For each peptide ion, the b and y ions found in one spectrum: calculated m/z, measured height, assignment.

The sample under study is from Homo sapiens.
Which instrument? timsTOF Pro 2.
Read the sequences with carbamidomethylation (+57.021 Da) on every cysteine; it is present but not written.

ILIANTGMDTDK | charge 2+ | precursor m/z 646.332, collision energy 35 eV
[478.214]=100 = y4
[609.255]=71 = y5
[666.276]=77 = y6
[767.324]=40 = y7
[881.367]=74 = y8
[952.404]=44 = y9
[1065.488]=65 = y10
[1178.572]=55 = y11

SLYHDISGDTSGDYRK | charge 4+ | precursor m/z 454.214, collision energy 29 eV
[363.182]=100 = y6++
[364.187]=47 = b3
[413.706]=43 = y7++
[466.277]=37 = y3
[499.731]=49 = y9++
[501.246]=11 = b4
[543.247]=48 = y10++
[581.304]=21 = y4
[616.273]=36 = b5
[617.273]=22 = b12++
[638.326]=43 = y5
[657.302]=40 = y12++
[725.358]=93 = y6
[729.357]=23 = b6
[816.389]=20 = b7
[826.405]=33 = y7
[941.432]=25 = y8
[988.437]=23 = b9
[998.454]=20 = y9
[1085.486]=41 = y10

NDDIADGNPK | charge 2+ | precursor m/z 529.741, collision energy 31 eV
[230.077]=27 = b2
[244.166]=18 = y2
[345.104]=19 = b3
[358.208]=18 = y3
[415.230]=18 = y4
[458.188]=18 = b4
[530.257]=35 = y5
[601.294]=100 = y6
[714.378]=27 = y7
[829.405]=39 = y8
[944.432]=13 = y9

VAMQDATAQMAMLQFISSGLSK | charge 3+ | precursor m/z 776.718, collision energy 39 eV
[347.229]=14 = y3
[404.250]=14 = y4
[430.212]=24 = b4
[483.766]=25 = y9++
[491.282]=14 = y5
[540.308]=35 = y10++
[545.239]=32 = b5
[578.314]=12 = y6
[605.829]=28 = y11++
[616.276]=44 = b6
[691.398]=50 = y7
[706.867]=17 = y13++
[717.324]=35 = b7
[788.361]=34 = b8
[838.467]=100 = y8
[916.419]=51 = b9
[966.525]=38 = y9
[1047.460]=15 = b10
[1079.521]=3 = y20++
[1079.609]=41 = y10
[1118.497]=20 = b11
[1210.650]=28 = y11
[1249.537]=21 = b12
[1281.687]=12 = y12

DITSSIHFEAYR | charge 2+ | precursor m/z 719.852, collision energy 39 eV
[229.118]=34 = b2
[330.166]=29 = b3
[338.182]=30 = y2
[409.219]=19 = y3
[504.230]=50 = b5
[538.262]=53 = y4
[617.314]=17 = b6
[685.330]=100 = y5
[754.373]=24 = b7
[822.389]=27 = y6
[935.473]=17 = y7
[1022.505]=53 = y8
[1030.484]=20 = b9
[1101.521]=19 = b10
[1109.537]=22 = y9
[1210.585]=61 = y10
[1264.584]=14 = b11